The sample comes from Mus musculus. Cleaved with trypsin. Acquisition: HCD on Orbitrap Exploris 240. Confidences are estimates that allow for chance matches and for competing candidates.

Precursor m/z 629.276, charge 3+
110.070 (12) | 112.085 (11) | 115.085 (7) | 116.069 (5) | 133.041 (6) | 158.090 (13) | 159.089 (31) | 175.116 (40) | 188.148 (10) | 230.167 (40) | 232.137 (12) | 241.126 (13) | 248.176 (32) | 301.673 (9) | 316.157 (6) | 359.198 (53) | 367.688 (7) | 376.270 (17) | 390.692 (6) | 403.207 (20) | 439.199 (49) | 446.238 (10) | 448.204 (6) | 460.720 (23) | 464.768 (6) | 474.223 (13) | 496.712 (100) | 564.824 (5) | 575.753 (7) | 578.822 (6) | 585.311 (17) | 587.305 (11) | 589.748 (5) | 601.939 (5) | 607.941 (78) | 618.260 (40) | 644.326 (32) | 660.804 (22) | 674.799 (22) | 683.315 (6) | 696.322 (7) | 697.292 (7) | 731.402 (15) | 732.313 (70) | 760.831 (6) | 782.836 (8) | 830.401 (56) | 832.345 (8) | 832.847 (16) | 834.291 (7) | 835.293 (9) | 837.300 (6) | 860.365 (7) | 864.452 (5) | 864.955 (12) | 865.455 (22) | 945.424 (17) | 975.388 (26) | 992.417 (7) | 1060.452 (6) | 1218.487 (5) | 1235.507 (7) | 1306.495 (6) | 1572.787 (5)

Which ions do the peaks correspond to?
175.116 [y1]; 446.238 [b2]; 301.673 [b3^2]; 439.199 [b5^2]; 992.417 [b6]; 496.712 [b6^2]; 589.748 [b7^2]; 1235.507 [b8]; 618.260 [b8^2]; 674.799 [b9^2]; 732.313 [b10^2]; 782.836 [b11^2]; 158.090 [y1-NH3]; 359.198 [y3-CH4SO]; 474.223 [y4-CH4SO]; 587.305 [y5-CH4SO]; 644.326 [y6-CH4SO]; 830.401 [y7-CH4SO]; 945.424 [y8-CH4SO]; 1060.452 [y9-CH4SO]; 585.311 [b3-NH3]; 860.365 [b5-NH3]; 975.388 [b6-NH3]; 1218.487 [b8-NH3]; 607.941 [prec-CH4SO^3]; 112.085 [immonium R-NH3]; 133.041 [immonium C(cam)]; 159.089 [immonium W]; 230.167 [intact tag]

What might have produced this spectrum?
(+229.16)-SERC(+57.02)DDWGLDTM(+15.99)R
Match confidence: 99%

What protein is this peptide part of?
Interleukin-1 receptor accessory protein (Il1rap, Q61730), residues 21 to 33.

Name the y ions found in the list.
y1.